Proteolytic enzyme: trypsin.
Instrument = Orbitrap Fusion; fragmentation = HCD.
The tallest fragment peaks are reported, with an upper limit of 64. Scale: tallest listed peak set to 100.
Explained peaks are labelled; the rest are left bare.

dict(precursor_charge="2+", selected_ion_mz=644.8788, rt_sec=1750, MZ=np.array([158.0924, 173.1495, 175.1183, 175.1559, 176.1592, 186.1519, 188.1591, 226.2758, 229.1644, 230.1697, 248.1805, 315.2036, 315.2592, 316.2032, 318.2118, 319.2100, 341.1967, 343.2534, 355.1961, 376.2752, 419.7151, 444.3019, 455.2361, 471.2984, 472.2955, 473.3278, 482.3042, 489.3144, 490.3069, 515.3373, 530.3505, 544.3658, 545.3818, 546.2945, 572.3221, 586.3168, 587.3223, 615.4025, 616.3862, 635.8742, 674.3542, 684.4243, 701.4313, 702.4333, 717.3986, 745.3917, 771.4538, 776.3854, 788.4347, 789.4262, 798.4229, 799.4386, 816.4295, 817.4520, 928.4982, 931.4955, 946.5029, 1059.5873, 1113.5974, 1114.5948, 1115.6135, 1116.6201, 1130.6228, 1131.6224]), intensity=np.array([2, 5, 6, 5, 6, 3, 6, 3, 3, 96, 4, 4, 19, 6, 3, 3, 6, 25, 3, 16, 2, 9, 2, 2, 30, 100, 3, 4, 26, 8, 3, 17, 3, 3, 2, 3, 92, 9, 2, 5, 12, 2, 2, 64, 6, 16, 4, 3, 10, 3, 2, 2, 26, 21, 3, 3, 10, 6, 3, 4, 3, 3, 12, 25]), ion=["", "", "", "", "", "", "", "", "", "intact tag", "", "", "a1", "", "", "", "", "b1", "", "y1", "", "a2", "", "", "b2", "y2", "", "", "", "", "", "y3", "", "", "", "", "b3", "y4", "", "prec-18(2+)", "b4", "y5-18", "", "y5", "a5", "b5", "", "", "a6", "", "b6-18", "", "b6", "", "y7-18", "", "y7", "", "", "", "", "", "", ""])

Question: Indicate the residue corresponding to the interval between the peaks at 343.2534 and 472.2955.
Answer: Between the peaks lies a gap of 129.0421, matching glutamate (E), for which the residue mass is 129.0426.

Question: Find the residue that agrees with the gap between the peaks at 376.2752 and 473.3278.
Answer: The residue mass of proline (P) is 97.0528, which matches the gap of 97.0526.

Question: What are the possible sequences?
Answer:
1) (tmt)-LEN(deam)SAAPK(tmt) (0.99)

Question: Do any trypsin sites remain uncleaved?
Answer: Zero missed sites.